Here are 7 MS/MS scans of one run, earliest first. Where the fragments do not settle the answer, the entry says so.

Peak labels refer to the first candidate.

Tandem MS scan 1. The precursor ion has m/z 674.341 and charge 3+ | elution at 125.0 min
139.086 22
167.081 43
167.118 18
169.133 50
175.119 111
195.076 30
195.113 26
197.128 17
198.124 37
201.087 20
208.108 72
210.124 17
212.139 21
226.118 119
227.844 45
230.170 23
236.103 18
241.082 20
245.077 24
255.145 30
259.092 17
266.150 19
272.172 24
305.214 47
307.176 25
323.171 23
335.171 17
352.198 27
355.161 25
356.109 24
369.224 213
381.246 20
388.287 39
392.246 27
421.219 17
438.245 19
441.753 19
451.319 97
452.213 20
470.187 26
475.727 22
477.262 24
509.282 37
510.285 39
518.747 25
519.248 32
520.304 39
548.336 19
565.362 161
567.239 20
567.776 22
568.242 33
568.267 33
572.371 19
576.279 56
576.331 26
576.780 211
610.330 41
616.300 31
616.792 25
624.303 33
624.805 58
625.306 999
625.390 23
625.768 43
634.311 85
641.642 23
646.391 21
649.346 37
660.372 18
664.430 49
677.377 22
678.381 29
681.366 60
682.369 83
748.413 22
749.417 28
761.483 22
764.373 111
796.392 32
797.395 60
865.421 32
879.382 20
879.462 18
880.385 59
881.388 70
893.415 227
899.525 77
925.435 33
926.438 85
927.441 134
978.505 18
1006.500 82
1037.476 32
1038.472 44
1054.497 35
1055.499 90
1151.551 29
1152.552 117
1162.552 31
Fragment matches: y1 = 451.319; y2 = 565.362; y3 = 664.430; y4 = 761.483; y4^2 = 381.246; b1 = 392.246; b2 = 520.304; b3 = 649.346; b4 = 764.373; b5 = 893.415; b6 = 1006.500; y2-17 = 548.336; b8-98 = 1162.552; a5 = 865.421; a6 = 978.505; whole tag = 305.214
Best hit: [+304.2071]-SQEDEISS[+79.9663]PVNK[+304.2071] (prob. 0.75); else [+304.2071]-SQEDEIS[+79.9663]SPVNK[+304.2071] (prob. 0.20)
Protein's organism: Homo sapiens; Neutral mass: 2020.001 Da

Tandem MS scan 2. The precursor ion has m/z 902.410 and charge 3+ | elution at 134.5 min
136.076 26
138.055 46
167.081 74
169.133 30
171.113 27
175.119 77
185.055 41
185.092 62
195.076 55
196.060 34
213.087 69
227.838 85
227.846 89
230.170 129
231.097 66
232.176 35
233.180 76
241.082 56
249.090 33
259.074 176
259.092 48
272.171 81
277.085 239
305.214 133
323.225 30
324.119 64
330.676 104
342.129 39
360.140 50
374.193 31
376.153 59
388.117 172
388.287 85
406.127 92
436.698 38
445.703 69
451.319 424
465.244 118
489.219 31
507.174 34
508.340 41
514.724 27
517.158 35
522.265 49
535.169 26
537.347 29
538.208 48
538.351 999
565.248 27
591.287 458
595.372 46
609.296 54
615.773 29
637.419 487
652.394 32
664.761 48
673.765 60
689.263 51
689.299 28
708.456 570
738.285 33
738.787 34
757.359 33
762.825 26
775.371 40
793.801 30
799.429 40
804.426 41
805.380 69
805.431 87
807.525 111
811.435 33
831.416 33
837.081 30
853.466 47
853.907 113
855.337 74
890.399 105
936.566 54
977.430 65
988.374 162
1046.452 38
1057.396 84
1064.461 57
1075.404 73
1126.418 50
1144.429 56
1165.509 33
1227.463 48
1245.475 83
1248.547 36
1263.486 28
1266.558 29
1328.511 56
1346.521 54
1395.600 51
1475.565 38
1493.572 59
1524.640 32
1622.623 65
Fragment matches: y1 = 451.319; y2 = 538.351; y3 = 637.419; y4 = 708.456; y5 = 807.525; y6 = 936.566; b1 = 465.244; b2 = 522.265; b3 = 689.263; b6 = 988.374; b7 = 1075.404; b9 = 1263.486; b11 = 1493.572; b12 = 1622.623; b3-98 = 591.287; b5-98 = 775.371; b5-18 = 855.337; b6-98 = 890.399; b7-98 = 977.430; b7-18 = 1057.396; b8-98 = 1064.461; b8-18 = 1144.429; b9-98 = 1165.509; b9-18 = 1245.475; b10-98 = 1266.558; b10-18 = 1346.521; b11-98 = 1395.600; b11-18 = 1475.565; b12-98 = 1524.640; PS-18 internal = 167.081; VA internal = 171.113; PS internal = 185.092; TE-18 internal = 213.087; TE internal = 231.097; EE-18 internal = 241.082; EM[+15.9949]-28 internal = 249.090; EM[+15.9949]-18 internal = 259.074; EE internal = 259.092; EM[+15.9949] internal = 277.085; TEE-18 internal = 342.129; TEE internal = 360.140; M[+15.9949]EV internal = 376.153; EEM[+15.9949]-18 internal = 388.117; EEM[+15.9949] internal = 406.127; TEEM[+15.9949] internal = 507.174; EEM[+15.9949]E internal = 535.169; whole tag = 305.214
Best hit: [+304.2071]-C[+57.0215]GS[+79.9663]PSDSSTTEEM[+15.9949]EVAVSK[+304.2071] (prob. 0.98)
Molecular formula: C94[13C]14H180N23[15N]4O46PS2; Protein's organism: Homo sapiens; Neutral mass: 2704.208 Da

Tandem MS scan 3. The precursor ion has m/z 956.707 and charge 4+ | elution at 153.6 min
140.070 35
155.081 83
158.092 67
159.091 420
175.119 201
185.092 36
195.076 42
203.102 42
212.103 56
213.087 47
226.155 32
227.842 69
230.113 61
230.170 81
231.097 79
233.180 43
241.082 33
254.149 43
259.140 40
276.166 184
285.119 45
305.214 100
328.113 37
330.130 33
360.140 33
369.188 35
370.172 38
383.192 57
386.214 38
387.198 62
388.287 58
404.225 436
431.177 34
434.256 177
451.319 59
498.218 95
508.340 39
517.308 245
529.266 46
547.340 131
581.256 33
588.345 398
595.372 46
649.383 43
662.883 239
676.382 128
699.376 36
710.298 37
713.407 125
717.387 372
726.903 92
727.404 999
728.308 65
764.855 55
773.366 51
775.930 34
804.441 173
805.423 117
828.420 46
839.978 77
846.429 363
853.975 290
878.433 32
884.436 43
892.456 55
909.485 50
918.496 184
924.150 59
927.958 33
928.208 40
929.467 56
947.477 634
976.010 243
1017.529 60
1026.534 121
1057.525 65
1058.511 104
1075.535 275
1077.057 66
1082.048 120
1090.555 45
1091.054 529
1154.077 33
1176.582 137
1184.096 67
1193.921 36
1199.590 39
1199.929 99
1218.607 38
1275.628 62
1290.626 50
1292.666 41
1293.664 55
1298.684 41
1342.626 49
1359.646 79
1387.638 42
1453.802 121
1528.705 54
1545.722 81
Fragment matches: y1 = 175.119; y2 = 276.166; y3 = 404.225; y4 = 517.308; y5 = 588.345; y6 = 717.387; y7 = 846.429; y8 = 947.477; y9 = 1075.535; y10 = 1176.582; y11 = 1290.626; b1 = 434.256; b2 = 547.340; b3 = 676.382; b4 = 805.423; b5 = 892.456; b6^2 = 662.883; b7 = 1453.802; b7^2 = 727.404; b8^2 = 775.930; b9^2 = 804.441; b10^2 = 853.975; b11^2 = 918.496; b12^2 = 976.010; b13^2 = 1026.534; b14^2 = 1091.054; b15^2 = 1184.096; y1-17 = 158.092; y2-17 = 259.140; y3-18 = 386.214; y3-17 = 387.198; y6-18 = 699.376; y7-18 = 828.420; y8-18 = 929.467; y9-18 = 1057.525; y9-17 = 1058.511; y9-18^2 = 529.266; y12-98 = 1359.646; y13-98 = 1545.722; y13-98^2 = 773.366; b11-18^2 = 909.485; b13-18^2 = 1017.529; b14-18^2 = 1082.048; b16-98^2 = 1218.607; b17-98^2 = 1275.628; PG internal = 155.081; TE-28 internal = 203.102; TQ-18 internal = 212.103; TE-18 internal = 213.087; TQ internal = 230.113; TE internal = 231.097; PGV internal = 254.149; EEA internal = 330.130; TEE internal = 360.140; EPGV internal = 383.192; TEEA internal = 431.177; PGVED internal = 498.218; ESK[+304.2071] internal = 649.383; imm(W) = 159.091; whole tag = 305.214
Best hit: [+304.2071]-EIEESK[+304.2071]EPGVEDTEWS[+79.9663]NTQTEEAIQTR (prob. 0.99)
Molecular formula: C146[13C]14H254N37[15N]4O64P; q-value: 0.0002; Protein's organism: Homo sapiens; Neutral mass: 3822.799 Da

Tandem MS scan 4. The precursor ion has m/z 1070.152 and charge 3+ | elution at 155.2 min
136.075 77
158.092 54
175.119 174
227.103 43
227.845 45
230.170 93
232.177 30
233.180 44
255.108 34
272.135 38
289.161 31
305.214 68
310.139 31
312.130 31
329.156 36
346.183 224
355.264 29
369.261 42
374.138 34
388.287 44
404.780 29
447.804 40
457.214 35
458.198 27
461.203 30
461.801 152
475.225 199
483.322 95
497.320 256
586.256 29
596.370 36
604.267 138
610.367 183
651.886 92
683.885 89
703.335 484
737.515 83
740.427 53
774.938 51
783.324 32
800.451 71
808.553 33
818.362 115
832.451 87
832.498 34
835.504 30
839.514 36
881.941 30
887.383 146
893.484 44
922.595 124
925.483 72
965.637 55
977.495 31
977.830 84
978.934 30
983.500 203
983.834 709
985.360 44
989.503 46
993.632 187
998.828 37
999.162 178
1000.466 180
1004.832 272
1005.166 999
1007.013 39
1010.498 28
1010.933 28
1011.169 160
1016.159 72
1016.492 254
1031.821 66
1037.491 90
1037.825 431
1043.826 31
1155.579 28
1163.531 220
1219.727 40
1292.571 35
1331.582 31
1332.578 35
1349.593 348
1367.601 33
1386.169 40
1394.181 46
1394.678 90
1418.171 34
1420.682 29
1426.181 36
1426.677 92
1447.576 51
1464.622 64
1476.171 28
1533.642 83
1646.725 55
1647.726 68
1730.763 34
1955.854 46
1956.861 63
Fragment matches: y1 = 175.119; y2 = 289.161; y3 = 346.183; y4 = 475.225; y5 = 604.267; y6 = 703.335; y7 = 818.362; y8 = 985.360; y12 = 1447.576; b1 = 737.515; b1^2 = 369.261; b2 = 808.553; b2^2 = 404.780; b3 = 922.595; b3^2 = 461.801; b4 = 993.632; b4^2 = 497.320; b6 = 1219.727; b6^2 = 610.367; b7^2 = 683.885; b8^2 = 740.427; b18^2 = 1367.601; y1-17 = 158.092; y2-17 = 272.135; y3-17 = 329.156; y4-18 = 457.214; y4-17 = 458.198; y5-18 = 586.256; y8-98 = 887.383; y9-98 = 1000.466; y10-98 = 1163.531; y11-98 = 1292.571; y12-98 = 1349.593; y13-98 = 1464.622; b9-98^2 = 774.938; b10-98^2 = 832.451; b12-98^2 = 925.483; b13-98^2 = 1007.013; a4 = 965.637; p-98^3 = 1037.491; PE internal = 227.103; PEM[+15.9949] internal = 374.138; imm(Y) = 136.075; whole tag = 305.214
Best hit: [+304.2071]-K[+304.2071]ANAPEM[+15.9949]LS[+79.9663]DGEYIS[+79.9663]DVEEGNR (prob. 0.99)
Molecular formula: C116[13C]14H210N30[15N]4O53P2S; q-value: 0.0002; Protein's organism: Homo sapiens; Neutral mass: 3207.434 Da

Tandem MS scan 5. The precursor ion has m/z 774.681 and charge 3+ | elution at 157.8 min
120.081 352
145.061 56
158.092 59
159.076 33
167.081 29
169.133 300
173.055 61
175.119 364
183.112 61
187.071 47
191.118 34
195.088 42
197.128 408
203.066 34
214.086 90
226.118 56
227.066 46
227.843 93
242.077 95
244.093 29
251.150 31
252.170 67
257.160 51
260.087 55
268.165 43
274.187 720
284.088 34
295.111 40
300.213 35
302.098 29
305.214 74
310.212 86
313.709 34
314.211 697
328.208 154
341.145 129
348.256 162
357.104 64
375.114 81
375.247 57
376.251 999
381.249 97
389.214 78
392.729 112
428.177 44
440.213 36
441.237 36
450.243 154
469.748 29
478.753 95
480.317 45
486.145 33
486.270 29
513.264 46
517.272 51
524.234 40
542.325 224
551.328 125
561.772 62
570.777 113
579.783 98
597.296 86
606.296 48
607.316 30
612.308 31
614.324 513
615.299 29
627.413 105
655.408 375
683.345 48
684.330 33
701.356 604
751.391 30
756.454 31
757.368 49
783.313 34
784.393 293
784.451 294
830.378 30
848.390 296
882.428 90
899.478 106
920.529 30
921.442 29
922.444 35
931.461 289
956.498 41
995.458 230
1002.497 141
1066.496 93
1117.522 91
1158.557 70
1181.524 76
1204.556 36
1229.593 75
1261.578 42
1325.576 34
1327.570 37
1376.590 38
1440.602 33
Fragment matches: y1 = 175.119; y2 = 274.187; y3 = 389.214; y4 = 517.272; y5 = 614.324; y6 = 701.356; y7 = 848.390; y8 = 995.458; y9 = 1066.496; y10 = 1181.524; y12 = 1325.576; y13 = 1440.602; b1 = 376.251; b5 = 882.428; b10 = 1327.570; y1-17 = 158.092; y2-17 = 257.160; y5-17 = 597.296; y6-18 = 683.345; y6-17 = 684.330; y7-64 = 784.393; y7-18 = 830.378; y8-64 = 931.461; y9-64 = 1002.497; y10-64 = 1117.522; y11-64 = 1204.556; y12-64 = 1261.578; b3-98 = 542.325; b4-98 = 655.408; b5-98 = 784.451; b6-98 = 899.478; b7-98 = 956.498; b9-98 = 1158.557; b10-98 = 1229.593; a1 = 348.256; a3 = 612.308; GS internal = 145.061; DA-28 internal = 159.076; DG internal = 173.055; DA internal = 187.071; SD internal = 203.066; PQ internal = 226.118; DGS-18 internal = 242.077; QD internal = 244.093; DGS internal = 260.087; EDG-18 internal = 284.088; FM[+15.9949] internal = 295.111; EDG internal = 302.098; PQD internal = 341.145; DGSD internal = 375.114; SPQD internal = 428.177; PQDV internal = 440.213; imm(F) = 120.081; whole tag = 305.214
Best hit: [+304.2071]-APS[+79.9663]LEDGSDAFM[+15.9949]SPQDVR (prob. 0.99)
Molecular formula: C88[13C]7H150N23[15N]2O38PS; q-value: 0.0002; Protein's organism: Homo sapiens; Neutral mass: 2321.021 Da

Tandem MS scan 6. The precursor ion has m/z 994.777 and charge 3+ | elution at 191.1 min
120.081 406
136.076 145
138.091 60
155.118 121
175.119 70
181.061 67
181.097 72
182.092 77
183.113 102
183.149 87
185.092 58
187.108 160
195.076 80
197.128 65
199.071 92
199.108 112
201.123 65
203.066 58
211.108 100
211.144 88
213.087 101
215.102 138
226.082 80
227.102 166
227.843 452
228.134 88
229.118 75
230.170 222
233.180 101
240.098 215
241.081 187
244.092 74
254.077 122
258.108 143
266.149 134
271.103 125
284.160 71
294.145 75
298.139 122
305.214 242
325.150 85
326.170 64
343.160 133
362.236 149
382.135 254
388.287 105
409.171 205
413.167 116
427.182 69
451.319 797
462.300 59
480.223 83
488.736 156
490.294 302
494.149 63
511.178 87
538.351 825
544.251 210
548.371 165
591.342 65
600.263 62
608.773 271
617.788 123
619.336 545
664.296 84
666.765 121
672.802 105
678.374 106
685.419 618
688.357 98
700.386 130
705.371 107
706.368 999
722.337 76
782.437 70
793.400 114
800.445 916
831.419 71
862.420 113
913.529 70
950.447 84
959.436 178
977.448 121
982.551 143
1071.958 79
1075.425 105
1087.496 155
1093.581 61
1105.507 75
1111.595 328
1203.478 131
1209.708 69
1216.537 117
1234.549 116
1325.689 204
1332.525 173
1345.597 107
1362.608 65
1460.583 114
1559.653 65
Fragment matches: y1 = 451.319; y2 = 538.351; y3 = 685.419; y4 = 800.445; y5 = 913.529; b1 = 362.236; b2 = 490.294; b3 = 619.336; b4 = 706.368; b5 = 793.400; b7 = 1075.425; b8 = 1203.478; b9 = 1332.525; b10 = 1460.583; b11 = 1559.653; y4-18 = 782.437; y6-98 = 982.551; y7-98 = 1111.595; y9-98 = 1325.689; b4-18 = 688.357; b6-98 = 862.420; b7-98 = 977.448; b8-98 = 1105.507; b9-98 = 1234.549; b10-98 = 1362.608; a2 = 462.300; a3 = 591.342; a4 = 678.374; VD-28 internal = 187.108; VE-28 internal = 201.123; VE-18 internal = 211.108; VD internal = 215.102; QV internal = 228.134; VE internal = 229.118; QE-18 internal = 240.098; DQ internal = 244.092; QE internal = 258.108; QVD internal = 343.160; imm(F) = 120.081; whole tag = 305.214
Best hit: [+304.2071]-GQESSS[+79.9663]DQEQVDVES[+79.9663]IDFSK[+304.2071] (prob. 0.95)
Molecular formula: C106[13C]14H192N26[15N]4O53P2; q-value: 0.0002; Protein's organism: Homo sapiens; Neutral mass: 2981.309 Da

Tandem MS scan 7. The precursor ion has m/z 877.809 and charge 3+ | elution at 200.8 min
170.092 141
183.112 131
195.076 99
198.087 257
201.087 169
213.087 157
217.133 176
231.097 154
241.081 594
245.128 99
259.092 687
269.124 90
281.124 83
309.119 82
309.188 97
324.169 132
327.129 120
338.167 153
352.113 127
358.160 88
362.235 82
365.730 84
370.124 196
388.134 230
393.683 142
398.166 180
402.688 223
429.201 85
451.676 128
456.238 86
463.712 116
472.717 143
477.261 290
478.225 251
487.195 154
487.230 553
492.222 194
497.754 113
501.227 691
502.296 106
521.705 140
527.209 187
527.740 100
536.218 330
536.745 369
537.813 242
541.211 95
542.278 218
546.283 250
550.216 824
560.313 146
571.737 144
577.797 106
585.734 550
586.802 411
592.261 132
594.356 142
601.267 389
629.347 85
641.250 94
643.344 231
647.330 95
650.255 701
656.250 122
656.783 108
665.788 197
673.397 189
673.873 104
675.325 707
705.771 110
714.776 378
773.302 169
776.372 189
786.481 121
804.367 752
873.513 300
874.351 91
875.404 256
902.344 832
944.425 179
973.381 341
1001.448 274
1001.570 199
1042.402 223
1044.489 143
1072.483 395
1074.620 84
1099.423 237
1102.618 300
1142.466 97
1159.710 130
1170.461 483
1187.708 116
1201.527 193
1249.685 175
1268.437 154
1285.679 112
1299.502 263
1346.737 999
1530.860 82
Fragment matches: y5 = 560.313; y6 = 673.397; y7 = 786.481; y8 = 873.513; y9 = 1001.570; y10 = 1102.618; y11 = 1249.685; y12 = 1346.737; y12^2 = 673.873; y14 = 1530.860; b8^2 = 586.802; b9 = 1285.679; b9^2 = 643.344; b3-98^2 = 309.188; b4-98^2 = 365.730; b5-18^2 = 456.238; b7-98^2 = 502.296; b7-18^2 = 542.278; b8-98 = 1074.620; b8-98^2 = 537.813; b8-18^2 = 577.797; b9-98 = 1187.708; b9-98^2 = 594.356
Best hit: [+304.2071]-RSS[+79.9663]LTTAALPFTQSILTQVGR (prob. 0.55); else [+304.2071]-RS[+79.9663]SLTTAALPFTQSILTQVGR (prob. 0.45)
Protein's organism: Homo sapiens; Neutral mass: 2630.405 Da

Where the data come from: This one is from Homo sapiens. Recorded for this sample: method: TMTpro 18-plex, Orbitrap HCD MS2. enzyme=trypsin. The experiment used HCD for fragmentation.